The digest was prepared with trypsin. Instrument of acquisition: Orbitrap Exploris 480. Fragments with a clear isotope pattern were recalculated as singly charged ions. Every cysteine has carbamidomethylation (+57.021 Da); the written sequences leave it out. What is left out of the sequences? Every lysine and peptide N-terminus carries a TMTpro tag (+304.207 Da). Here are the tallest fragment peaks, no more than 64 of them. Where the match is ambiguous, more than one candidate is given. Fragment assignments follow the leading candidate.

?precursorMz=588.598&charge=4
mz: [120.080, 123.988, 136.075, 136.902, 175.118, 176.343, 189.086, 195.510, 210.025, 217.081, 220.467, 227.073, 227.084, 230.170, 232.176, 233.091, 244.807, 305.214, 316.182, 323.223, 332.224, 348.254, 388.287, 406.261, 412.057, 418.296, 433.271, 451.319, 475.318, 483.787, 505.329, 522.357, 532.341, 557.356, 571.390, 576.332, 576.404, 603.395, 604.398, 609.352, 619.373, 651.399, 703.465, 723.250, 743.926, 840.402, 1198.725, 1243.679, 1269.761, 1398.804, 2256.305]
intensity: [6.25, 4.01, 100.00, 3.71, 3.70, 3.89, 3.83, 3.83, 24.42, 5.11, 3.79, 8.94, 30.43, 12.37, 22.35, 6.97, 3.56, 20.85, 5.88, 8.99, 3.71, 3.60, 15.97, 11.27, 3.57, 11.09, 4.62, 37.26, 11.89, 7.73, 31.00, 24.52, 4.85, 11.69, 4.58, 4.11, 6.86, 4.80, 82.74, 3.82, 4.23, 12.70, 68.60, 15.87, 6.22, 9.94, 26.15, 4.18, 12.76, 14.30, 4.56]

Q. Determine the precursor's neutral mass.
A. It comes to 2350.363 Da, via (m/z − 1.00728) × 4.

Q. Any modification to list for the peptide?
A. No, nothing to report.

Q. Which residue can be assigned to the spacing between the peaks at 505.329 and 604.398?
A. Between the peaks lies a gap of 99.069, matching valine (V), for which the residue mass is 99.068.

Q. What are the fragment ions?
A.
451.32 y(1)
522.36 y(2)
651.40 y(3)
1198.73 y(5)
1269.76 y(6)
1398.80 y(7)
406.26 b(1)
505.33 b(2)
604.40 b(3)
703.47 b(4)
576.40 a(3)
189.09 internal-SE-CO
217.08 internal-SE
619.37 internal-ADK
136.08 immonium Y
305.21 tag ion

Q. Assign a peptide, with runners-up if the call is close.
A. TVVVYSEADKEAK (99%)

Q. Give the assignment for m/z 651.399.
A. m/z: 651.399 | Ion: y(3) | Description: the last 3 residues (EAK), charge 1+

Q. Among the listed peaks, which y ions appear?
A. y1, y2, y3, y5, y6 and y7.

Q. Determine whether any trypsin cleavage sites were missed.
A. Yes; the enzyme missed 1, after K10.

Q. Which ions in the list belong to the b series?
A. b1, b2, b3 and b4.